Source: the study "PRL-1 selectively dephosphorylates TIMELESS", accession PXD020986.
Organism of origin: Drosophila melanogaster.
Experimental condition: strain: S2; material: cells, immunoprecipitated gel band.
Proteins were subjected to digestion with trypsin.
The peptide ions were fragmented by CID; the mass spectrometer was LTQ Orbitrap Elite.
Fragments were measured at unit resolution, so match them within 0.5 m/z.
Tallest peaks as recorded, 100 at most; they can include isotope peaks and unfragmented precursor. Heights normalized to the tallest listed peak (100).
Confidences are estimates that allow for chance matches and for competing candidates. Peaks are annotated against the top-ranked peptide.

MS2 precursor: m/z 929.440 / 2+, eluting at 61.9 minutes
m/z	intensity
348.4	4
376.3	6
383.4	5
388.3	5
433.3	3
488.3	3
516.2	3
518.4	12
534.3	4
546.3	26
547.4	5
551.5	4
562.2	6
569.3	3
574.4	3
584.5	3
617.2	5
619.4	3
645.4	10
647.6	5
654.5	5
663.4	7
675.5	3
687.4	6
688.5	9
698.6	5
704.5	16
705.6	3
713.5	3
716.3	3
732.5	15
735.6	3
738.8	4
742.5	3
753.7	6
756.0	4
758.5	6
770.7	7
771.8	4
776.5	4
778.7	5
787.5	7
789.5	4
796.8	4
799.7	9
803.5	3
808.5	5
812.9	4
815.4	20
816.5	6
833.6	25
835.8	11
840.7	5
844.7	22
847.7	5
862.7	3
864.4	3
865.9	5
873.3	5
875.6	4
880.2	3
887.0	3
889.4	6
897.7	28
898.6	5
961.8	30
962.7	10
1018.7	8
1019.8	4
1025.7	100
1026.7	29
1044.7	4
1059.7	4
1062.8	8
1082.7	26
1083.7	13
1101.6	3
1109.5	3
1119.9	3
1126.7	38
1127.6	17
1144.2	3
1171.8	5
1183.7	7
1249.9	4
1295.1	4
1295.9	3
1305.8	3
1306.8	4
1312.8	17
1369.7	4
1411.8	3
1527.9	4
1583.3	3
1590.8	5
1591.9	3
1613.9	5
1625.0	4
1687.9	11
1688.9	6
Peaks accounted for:
383.4,b(3)
518.4,a(4)
546.3,b(4)
547.4,b(4) isotope
551.5,y(5)
698.6,y(6)
704.5,a(5)
732.5,b(5)
799.7,y(7)
833.6,b(6)
835.8,y(14)-H2O++
844.7,y(14)++
1025.7,y(9)
1026.7,y(9) isotope
1059.7,b(8)
1126.7,y(10)
1127.6,y(10) isotope
1312.8,y(11)
1527.9,b(12)
1590.8,y(13)
1591.9,y(13) isotope
1687.9,y(14)
1688.9,y(14) isotope
Ranking:
* (cam)-IPDYWTPETM(ox)YGLAK, 90%
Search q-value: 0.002
Protein: Protein timeless (tim, P49021)
Position in protein: 1092-1106
Taxon: Drosophila melanogaster
Neutral mass: 1856.865 Da
Stretches of unproven order: P7-E8, Y11-G12, L13-K15